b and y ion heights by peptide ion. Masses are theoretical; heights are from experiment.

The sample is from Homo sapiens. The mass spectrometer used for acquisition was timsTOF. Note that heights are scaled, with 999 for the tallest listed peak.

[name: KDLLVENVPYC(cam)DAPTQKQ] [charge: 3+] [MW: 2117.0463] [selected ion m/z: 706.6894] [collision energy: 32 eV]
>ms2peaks
> [569.366, 326] "b5"
> [601.330, 732] "y5"
> [604.274, 999] "y10++"
> [698.408, 692] "b6"
> [787.394, 920] "y7"
> [812.451, 742] "b7"
> [911.520, 406] "b8"
> [947.425, 485] "y8"
> [995.483, 198] "y17++"
> [1171.636, 574] "b10"
> [1207.541, 218] "y10"
$$$$

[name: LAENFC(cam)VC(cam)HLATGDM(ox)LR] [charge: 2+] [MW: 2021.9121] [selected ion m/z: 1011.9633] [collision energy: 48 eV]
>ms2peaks
> [428.214, 187] "b4"
> [435.238, 250] "y3"
> [575.282, 428] "b5"
> [708.334, 490] "y6"
> [779.372, 339] "y7"
> [834.381, 999] "b7"
> [1029.515, 375] "y9"
> [1189.545, 660] "y10"
> [1448.644, 98] "y12"
$$$$

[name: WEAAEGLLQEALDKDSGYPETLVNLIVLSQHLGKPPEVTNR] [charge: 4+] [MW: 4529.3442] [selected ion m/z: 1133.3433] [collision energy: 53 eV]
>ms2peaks
> [316.129, 991] "b2"
> [387.166, 87] "b3"
> [390.210, 666] "y3"
> [458.203, 428] "b4"
> [587.246, 476] "b5"
> [731.892, 999] "y13++"
> [757.352, 349] "b7"
> [788.434, 888] "y14++"
> [812.426, 182] "y7"
> [837.968, 642] "y15++"
> [894.510, 206] "y16++"
> [1110.627, 365] "y10"
> [1114.150, 460] "y20++"
> [1277.721, 626] "y23++"
> [1674.929, 721] "y15"
$$$$

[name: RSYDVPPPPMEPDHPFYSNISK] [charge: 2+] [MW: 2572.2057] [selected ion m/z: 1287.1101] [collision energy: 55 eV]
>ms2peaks
> [522.231, 978] "b4"
> [621.299, 999] "b5"
> [955.488, 389] "y8"
> [1092.547, 883] "y9"
> [1269.593, 673] "b11"
$$$$

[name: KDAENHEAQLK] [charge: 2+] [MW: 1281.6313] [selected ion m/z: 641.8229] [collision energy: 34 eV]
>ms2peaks
> [244.129, 534] "b2"
> [260.197, 521] "y2"
> [315.166, 572] "b3"
> [388.255, 478] "y3"
> [444.209, 811] "b4"
> [459.293, 741] "y4"
> [558.252, 446] "b5"
> [588.335, 999] "y5"
> [695.311, 861] "b6"
> [725.394, 496] "y6"
> [824.353, 383] "b7"
> [839.437, 698] "y7"
> [895.390, 609] "b8"
> [968.480, 57] "y8"
> [1023.449, 848] "b9"
> [1039.517, 659] "y9"
> [1136.533, 157] "b10"
> [1154.544, 647] "y10"
$$$$

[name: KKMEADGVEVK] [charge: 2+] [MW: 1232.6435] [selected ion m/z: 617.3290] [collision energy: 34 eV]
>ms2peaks
> [388.238, 564] "b3"
> [517.280, 518] "b4"
> [531.314, 666] "y5"
> [588.317, 527] "b5"
> [646.341, 721] "y6"
> [703.344, 278] "b6"
> [760.366, 204] "b7"
> [846.420, 490] "y8"
> [859.434, 351] "b8"
> [977.461, 462] "y9"
> [988.477, 620] "b9"
> [1087.545, 999] "b10"
> [1105.556, 314] "y10"
$$$$